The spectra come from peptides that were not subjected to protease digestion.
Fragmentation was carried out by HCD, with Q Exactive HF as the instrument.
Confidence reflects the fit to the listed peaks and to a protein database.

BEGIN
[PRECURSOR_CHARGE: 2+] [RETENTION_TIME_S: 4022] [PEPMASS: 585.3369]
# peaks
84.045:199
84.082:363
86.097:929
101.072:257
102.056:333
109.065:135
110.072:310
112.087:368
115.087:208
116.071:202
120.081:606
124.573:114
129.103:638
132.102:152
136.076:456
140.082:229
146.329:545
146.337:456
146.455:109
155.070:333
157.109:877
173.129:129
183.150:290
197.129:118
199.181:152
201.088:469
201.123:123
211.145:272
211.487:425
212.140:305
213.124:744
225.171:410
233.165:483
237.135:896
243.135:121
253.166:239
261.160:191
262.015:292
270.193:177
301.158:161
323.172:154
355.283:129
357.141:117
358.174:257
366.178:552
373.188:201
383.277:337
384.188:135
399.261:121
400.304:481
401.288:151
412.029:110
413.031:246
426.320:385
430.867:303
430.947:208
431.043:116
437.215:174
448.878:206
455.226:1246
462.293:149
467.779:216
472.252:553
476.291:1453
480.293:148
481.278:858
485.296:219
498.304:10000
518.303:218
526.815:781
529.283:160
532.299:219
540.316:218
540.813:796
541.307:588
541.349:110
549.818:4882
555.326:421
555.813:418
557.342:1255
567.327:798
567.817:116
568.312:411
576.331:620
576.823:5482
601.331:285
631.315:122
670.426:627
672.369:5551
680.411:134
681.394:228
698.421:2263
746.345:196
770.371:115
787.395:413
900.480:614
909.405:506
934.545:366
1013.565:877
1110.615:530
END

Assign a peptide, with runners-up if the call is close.
1) RLLDSLPREA: 99%

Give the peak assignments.
472.252 y4
672.369 y6
787.395 y7
900.480 y8
1013.565 y9
270.193 b2
383.277 b3
498.304 b4
698.421 b6
476.291 b8++
540.813 b9++
201.088 y2-H2O
358.174 y3-NH3
455.226 y4-NH3
770.371 y7-NH3
253.166 b2-NH3
480.293 b4-H2O
481.278 b4-NH3
567.327 b5-H2O
568.312 b5-NH3
680.411 b6-H2O
681.394 b6-NH3
934.545 b8-NH3
467.779 b8-NH3++
532.299 b9-NH3++
355.283 a3
670.426 a6
576.331 parent-H2O++
576.823 parent-NH3++
173.129 int(SL-CO)
183.150 int(LP-CO)
201.123 int(SL)
211.145 int(LP)
84.045 Imm-E-H2O
86.097 Imm-L/I
102.056 Imm-E
112.087 Imm-R-NH3

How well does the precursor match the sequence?
The theoretical value, m/z 585.3355, yields a relative error of +2.4 ppm.